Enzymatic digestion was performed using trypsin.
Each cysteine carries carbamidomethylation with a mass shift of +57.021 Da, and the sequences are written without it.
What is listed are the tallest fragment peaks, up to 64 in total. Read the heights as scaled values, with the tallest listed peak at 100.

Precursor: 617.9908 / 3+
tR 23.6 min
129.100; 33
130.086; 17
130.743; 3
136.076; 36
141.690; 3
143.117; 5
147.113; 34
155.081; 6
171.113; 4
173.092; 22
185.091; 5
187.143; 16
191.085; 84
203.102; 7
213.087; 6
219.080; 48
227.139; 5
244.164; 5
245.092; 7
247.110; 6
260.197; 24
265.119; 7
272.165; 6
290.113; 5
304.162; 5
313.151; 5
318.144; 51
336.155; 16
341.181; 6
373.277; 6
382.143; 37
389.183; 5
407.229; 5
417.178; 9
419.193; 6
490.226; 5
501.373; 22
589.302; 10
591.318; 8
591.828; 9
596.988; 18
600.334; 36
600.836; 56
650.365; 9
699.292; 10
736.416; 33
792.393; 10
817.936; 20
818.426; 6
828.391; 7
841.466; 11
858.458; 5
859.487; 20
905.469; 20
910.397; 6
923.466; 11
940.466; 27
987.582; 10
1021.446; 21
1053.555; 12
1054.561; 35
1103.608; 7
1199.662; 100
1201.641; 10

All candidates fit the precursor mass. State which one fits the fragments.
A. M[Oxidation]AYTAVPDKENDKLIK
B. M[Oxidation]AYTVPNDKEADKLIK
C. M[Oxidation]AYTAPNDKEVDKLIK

The answer is M[Oxidation]AYTAVPDKENDKLIK, option A.

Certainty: very high
Fragment assignments: 130.086 is y1-NH3+; 136.076 is immonium Y; 143.117 is int AV-CO; 147.113 is y1+; 155.081 is b2-CH4SO+; 171.113 is int AV; 173.092 is int TA; 185.091 is int PD-CO; 187.143 is y3++; 191.085 is a2+; 213.087 is int PD; 219.080 is b2+; 247.110 is int YT-H2O; 260.197 is y2+; 265.119 is int YT; 318.144 is b3-CH4SO+; 336.155 is int AYT; 341.181 is int PDK; 373.277 is y3+; 382.143 is b3+; 419.193 is b4-CH4SO+; 490.226 is b5-CH4SO+; 501.373 is y4+; 600.334 is y10++; 699.292 is int PDKEND; 859.487 is y7+; 987.582 is y8+; 1199.662 is y10+